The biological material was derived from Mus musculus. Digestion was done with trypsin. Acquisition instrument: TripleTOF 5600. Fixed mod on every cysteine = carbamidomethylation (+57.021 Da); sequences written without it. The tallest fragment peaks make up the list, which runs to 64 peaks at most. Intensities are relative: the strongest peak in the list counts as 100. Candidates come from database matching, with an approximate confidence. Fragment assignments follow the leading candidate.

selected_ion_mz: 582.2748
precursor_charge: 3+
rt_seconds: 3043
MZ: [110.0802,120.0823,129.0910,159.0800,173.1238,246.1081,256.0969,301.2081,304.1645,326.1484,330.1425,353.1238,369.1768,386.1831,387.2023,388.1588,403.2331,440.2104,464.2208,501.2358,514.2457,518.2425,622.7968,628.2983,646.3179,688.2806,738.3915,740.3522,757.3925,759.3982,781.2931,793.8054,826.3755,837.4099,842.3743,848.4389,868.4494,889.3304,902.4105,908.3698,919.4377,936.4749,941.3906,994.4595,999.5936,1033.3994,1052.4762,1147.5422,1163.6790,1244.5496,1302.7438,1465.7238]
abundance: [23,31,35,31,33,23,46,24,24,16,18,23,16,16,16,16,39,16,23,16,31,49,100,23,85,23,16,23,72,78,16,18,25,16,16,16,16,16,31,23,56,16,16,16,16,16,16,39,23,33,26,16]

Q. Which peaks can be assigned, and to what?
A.
m/z 622.7968: y10^2+
m/z 646.3179: y5
m/z 759.3982: y6
m/z 919.4377: y7
m/z 256.0969: b3-H2O
m/z 403.2331: y3
m/z 1147.5422: y9
m/z 902.4105: y7-NH3
m/z 159.0800: a2
m/z 826.3755: b8
m/z 304.1645: y2
m/z 246.1081: a3
m/z 628.2983: y5-H2O
m/z 369.1768: b4-H2O
m/z 501.2358: b5

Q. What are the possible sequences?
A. DASINPPMCLQDVER 0.99

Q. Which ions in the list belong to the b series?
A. b5 and b8.

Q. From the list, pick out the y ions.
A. y2, y3, y5, y6, y7, y9 and y10.